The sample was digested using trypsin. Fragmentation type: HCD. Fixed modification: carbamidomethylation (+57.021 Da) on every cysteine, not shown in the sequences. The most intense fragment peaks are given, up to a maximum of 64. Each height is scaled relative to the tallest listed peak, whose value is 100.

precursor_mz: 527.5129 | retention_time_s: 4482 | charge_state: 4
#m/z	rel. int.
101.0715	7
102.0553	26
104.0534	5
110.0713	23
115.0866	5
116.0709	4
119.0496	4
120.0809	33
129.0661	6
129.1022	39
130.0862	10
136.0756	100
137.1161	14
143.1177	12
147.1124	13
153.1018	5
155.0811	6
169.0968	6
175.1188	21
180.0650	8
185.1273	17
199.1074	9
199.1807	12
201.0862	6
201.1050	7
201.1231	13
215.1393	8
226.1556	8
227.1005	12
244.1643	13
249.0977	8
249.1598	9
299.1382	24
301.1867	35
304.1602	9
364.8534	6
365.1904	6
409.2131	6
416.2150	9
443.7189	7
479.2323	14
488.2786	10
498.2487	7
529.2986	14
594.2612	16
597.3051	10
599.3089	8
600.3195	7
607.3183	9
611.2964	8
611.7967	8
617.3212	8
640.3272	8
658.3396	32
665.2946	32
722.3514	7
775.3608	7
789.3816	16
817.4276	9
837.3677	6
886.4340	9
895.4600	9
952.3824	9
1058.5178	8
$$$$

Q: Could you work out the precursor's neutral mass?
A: Evaluating 4 × (m/z − 1.00728) gives 2106.022 Da.

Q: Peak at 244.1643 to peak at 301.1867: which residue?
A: The residue mass of glycine (G) is 57.0215, which matches the gap of 57.0224.

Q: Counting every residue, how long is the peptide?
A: It has 18 residues.

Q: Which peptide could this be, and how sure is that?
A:
1. YYSRPKEAPEPMELDGPK | 99%

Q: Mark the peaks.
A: y1 (147.1124) | y2 (244.1643) | y3 (301.1867) | y4 (416.2150) | y5 (529.2986) | y6 (658.3396) | y7 (789.3816) | y8 (886.4340) | y8²⁺ (443.7189) | b8²⁺ (498.2487) | b9³⁺ (364.8534) | b10²⁺ (611.2964) | y1-H2O (129.1022) | y1-NH3 (130.0862) | y2-H2O (226.1556) | y6-H2O (640.3272) | a2 (299.1382) | imm. E (102.0553) | imm. M (104.0534) | imm. Y (136.0756) | b9³⁺+i (365.1904) | b10²⁺+i (611.7967)

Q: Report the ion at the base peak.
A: You are looking at imm. Y at m/z 136.0756, which corresponds to the immonium ion of tyrosine.